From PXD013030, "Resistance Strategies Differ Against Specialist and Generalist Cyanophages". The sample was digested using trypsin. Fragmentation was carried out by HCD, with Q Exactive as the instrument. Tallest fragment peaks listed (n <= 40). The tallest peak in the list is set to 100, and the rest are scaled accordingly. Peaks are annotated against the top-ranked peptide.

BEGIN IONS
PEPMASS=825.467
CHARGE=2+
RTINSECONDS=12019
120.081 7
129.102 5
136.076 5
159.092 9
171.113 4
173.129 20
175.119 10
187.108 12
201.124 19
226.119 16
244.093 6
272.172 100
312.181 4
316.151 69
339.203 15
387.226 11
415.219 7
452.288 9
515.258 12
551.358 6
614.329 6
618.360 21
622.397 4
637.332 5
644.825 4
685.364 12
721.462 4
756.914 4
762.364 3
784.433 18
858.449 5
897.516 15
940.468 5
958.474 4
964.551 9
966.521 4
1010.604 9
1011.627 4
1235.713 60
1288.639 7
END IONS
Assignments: 175.119 y1; 272.172 y2; 515.258 y5; 614.329 y6; 685.364 y7; 784.433 y8; 897.516 y9; 1010.604 y10; 1235.713 y12; 618.360 y12++; 201.124 b2; 316.151 b3; 415.219 b4; 173.129 a2; 387.226 a4; 171.113 internal VA; 226.119 internal PQ; 244.093 internal GAD; 339.203 internal PQL; 452.288 internal PQLI; 551.358 internal PQLIV; 622.397 internal PQLIVA
Putative IDs:
- SIDVPQLIVAVGADPR (confidence 0.99)
Modifications: none
Elemental formula: C73H124N20O23
Cleavages seen: 11 of 15
Precursor neutral mass: 1648.919 Da
Order not shown by the fragments: S1-I2, P5-Q6, G12-D14